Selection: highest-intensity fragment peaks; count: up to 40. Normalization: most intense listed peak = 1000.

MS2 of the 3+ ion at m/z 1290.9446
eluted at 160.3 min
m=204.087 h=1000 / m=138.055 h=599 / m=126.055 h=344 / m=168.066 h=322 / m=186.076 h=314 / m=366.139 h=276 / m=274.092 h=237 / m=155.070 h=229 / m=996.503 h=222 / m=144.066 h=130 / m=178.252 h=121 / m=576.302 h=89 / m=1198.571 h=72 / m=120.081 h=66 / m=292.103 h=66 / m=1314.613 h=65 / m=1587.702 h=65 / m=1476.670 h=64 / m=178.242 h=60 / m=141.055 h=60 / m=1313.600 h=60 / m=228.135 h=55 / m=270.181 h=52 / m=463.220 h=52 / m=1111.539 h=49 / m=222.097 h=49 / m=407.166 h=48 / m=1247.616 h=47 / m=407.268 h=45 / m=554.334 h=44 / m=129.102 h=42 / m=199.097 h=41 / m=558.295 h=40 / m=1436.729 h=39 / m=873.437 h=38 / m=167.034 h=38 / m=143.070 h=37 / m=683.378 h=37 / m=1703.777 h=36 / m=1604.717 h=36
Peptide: FVSEIVDTVYEDGDSIQVGLVQYN(+0.98)SDPTDEFFLK picked at isotope +1
Probability correct: 0.90
Molecular formula: C175H257N37O62 | Monoisotopic mass: 3868.8095 Da | Share of listed intensity explained: 21% | Source protein: Collagen alpha-3(VI) chain (COL6A3, P12111) | Residues: 1661-1694
Identified fragments: 407.27 y3+; 554.33 y4+; 683.38 y5+; 996.50 y8+; 1111.54 y9+; 1198.57 y10+; 1313.60 y11+; 1476.67 y12+; 1604.72 y13+; 1703.78 y14+; 463.22 b4+; 576.30 b5+; 129.10 y1-H2O+; 1587.70 y13-NH3+; 558.30 b5-H2O+; 873.44 b8-H2O+; 120.08 immonium F; 1314.61 y11+ iso1

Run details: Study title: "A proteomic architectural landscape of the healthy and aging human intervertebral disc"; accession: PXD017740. The sample derives from Homo sapiens. Sample conditions: material: intervertebral disc; extract: 4M guanidine hydrochloride extract, tryptic peptides; fraction: high pH reversed-phase fraction 2. The proteins had been digested by trypsin. For these measurements the instrument was Orbitrap Fusion Lumos and fragmentation was done by HCD.